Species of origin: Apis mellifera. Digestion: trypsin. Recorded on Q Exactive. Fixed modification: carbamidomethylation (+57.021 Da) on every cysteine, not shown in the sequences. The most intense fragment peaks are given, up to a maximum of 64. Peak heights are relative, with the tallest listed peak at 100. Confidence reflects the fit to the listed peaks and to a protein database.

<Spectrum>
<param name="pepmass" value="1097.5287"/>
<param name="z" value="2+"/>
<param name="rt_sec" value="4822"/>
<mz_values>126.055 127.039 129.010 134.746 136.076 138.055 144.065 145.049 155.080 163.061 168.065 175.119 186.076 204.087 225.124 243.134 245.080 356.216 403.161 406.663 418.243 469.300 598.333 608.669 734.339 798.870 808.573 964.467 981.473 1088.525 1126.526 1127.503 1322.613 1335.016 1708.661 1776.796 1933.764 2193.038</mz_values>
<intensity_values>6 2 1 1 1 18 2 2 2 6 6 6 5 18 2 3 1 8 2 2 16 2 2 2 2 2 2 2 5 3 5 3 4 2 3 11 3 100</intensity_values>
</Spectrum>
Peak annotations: 136.08 imm. Y, 175.12 y1, 225.12 b2-H2O, 243.13 b2, 356.22 b3, 418.24 y4, 469.30 b4, 734.34 y12²⁺, 798.87 y13²⁺, 981.47 y8, 1088.53 precursor-H2O²⁺, 1776.80 b14
Proposed peptide: (+42.01)-SLLLEEEEIDEYRDGSVR
Match confidence: strong, 90%
Alternative assignments: none
Modified residues: acetylation on the N-terminus
Chemical formula: C93H148N24O37
Error: -0.4 ppm
Cleavages seen: 8 of 17
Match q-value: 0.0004
Protein: Uridine phosphorylase 1 isoform X2 (LOC411599, A0A7M7GRP7)
Position in protein: 2-19
Precursor neutral mass: 2193.043 Da
Residues the ladder does not order: S1-L2, E7-D10, E11-D14, G15-V17